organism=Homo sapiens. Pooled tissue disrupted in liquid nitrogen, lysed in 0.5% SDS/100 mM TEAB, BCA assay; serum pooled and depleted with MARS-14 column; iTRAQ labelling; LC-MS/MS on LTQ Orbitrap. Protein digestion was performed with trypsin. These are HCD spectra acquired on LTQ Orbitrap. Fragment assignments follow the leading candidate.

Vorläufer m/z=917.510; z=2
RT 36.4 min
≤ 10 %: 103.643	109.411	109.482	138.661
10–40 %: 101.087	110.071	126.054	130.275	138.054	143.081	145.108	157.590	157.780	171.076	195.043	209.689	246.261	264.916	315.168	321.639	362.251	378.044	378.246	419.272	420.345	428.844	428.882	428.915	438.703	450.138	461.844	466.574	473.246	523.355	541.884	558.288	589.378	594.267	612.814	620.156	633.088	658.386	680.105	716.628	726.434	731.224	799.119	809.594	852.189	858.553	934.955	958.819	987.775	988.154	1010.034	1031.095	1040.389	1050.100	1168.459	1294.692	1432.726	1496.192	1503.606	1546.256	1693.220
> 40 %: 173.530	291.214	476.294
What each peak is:
y1 +K(+144.10)	291.21
y2 +A	362.25
y3 +G	419.27
y4 +G	476.29
y5 +L	589.38
y6 +H	726.43
b5	658.39
imm. H	110.07
intact tag	145.11
Ranking:
#1 (+144.10)-LTIGEGQQHHLGGAK(+144.10): secure, 99%
PTMs: an iTRAQ 4-plex tag on the N-terminus and an iTRAQ 4-plex tag on K15; Theoretical neutral mass: 1833.0101 Da; Intensity explained: 24%; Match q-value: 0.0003; Taxon: Homo sapiens